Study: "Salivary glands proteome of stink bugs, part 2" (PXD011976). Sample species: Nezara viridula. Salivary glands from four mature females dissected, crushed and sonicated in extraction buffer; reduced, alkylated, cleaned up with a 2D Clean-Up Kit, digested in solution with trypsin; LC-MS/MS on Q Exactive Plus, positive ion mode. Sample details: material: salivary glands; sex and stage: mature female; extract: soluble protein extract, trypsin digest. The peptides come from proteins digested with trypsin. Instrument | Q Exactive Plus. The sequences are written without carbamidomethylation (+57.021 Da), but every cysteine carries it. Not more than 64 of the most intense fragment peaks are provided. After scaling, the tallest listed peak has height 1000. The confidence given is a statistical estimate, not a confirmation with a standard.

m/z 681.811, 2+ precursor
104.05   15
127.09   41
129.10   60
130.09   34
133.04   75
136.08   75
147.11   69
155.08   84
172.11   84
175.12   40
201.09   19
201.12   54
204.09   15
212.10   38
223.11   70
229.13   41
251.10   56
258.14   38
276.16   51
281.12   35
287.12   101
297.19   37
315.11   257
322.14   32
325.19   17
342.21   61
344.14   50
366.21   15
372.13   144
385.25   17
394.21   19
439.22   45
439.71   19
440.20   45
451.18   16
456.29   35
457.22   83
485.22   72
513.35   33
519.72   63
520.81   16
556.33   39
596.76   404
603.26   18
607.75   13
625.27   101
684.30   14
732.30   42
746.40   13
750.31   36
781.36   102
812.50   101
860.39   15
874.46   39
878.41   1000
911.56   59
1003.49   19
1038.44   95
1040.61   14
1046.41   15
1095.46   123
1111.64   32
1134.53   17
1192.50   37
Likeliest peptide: LGPGCPPNMYEK (secure)
PTMs: only the fixed ones | Explained intensity: 73% | Cleavages seen: 10 of 11 | Source protein: Family 31 glucosidase KIAA1161 (NEZAVI_LOCUS15008, A0A9P0HS96) | Protein's organism: Nezara viridula | Peptide ends: one end was not made by the enzyme | Residues whose order the peaks leave open: N8-M9
Fragment annotation:
104.05   15 imm M
127.09   41 internal GP-CO
129.10   60 y1-H2O
130.09   34 y1-NH3
133.04   75 imm C(cam)
136.08   75 imm Y
147.11   69 y1
155.08   84 internal GP
172.11   84 ?
175.12   40 ?
201.09   19 ?
201.12   54 ?
204.09   15 ?
212.10   38 internal PN
223.11   70 ?
229.13   41 ?
251.10   56 ?
258.14   38 y2-H2O
276.16   51 y2
281.12   35 ?
287.12   101 ?
297.19   37 a4
315.11   257 internal PGC
322.14   32 ?
325.19   17 b4
342.21   61 ?
344.14   50 ?
366.21   15 ?
372.13   144 internal GPGC
385.25   17 ?
394.21   19 ?
439.22   45 y3
439.71   19 y7 2+
440.20   45 internal PPNM
451.18   16 ?
456.29   35 ?
457.22   83 a5
485.22   72 b5
513.35   33 ?
519.72   63 y8 2+
520.81   16 ?
556.33   39 ?
596.76   404 y10 2+
603.26   18 internal PPNMY
607.75   13 ?
625.27   101 y11 2+
684.30   14 y5
732.30   42 internal PPNMYE
746.40   13 ?
750.31   36 ?
781.36   102 y6
812.50   101 ?
860.39   15 y7-H2O
874.46   39 ?
878.41   1000 y7
911.56   59 ?
1003.49   19 ?
1038.44   95 y8
1040.61   14 ?
1046.41   15 ?
1095.46   123 y9
1111.64   32 ?
1134.53   17 ?
1192.50   37 y10